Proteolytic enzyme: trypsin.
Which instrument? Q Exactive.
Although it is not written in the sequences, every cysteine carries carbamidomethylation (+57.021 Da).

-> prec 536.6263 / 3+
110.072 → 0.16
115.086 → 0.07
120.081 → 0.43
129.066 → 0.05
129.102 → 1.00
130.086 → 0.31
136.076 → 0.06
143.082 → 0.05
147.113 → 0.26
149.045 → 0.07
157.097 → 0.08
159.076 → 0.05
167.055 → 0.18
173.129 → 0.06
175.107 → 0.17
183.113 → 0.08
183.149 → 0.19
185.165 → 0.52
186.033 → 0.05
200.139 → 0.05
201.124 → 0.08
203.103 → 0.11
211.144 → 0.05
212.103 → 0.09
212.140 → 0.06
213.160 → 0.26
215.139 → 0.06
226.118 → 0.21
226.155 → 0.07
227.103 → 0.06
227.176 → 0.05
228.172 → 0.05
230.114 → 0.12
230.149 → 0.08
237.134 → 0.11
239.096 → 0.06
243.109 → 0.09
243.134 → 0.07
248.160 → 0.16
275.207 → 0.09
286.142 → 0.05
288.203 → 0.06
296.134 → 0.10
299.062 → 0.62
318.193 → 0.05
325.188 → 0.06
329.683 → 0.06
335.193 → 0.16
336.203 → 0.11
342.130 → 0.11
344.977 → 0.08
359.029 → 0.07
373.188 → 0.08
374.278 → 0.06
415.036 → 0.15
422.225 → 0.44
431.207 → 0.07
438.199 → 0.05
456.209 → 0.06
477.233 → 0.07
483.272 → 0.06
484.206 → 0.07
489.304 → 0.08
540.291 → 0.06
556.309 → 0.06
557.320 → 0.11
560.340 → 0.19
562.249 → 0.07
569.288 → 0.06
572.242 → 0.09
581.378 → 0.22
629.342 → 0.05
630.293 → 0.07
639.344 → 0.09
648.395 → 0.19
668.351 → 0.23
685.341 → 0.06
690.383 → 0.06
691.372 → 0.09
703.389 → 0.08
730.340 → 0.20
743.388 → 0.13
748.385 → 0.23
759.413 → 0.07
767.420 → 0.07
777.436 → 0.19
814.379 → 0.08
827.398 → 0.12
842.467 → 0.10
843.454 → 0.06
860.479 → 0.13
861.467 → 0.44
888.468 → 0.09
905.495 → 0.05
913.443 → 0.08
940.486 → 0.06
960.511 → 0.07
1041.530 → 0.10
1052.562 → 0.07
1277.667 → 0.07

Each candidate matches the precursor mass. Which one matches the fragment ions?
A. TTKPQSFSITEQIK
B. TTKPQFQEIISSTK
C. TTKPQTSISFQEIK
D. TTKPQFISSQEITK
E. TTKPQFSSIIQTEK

Candidate B.

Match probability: 0.99
Peaks accounted for: 147.113 -> y1; 248.160 -> y2; 335.193 -> y3; 422.225 -> y4; 648.395 -> y6; 777.436 -> y7; 905.495 -> y8; 1052.562 -> y9; 1277.667 -> y11; 639.344 -> y11++; 203.103 -> b2; 556.309 -> b5; 129.102 -> y1-H2O; 130.086 -> y1-NH3; 230.149 -> y2-H2O; 888.468 -> y8-NH3; 157.097 -> b3-H2O++; 175.107 -> a2; 373.188 -> internal PQF; 630.293 -> internal PQFQE; 120.081 -> immonium F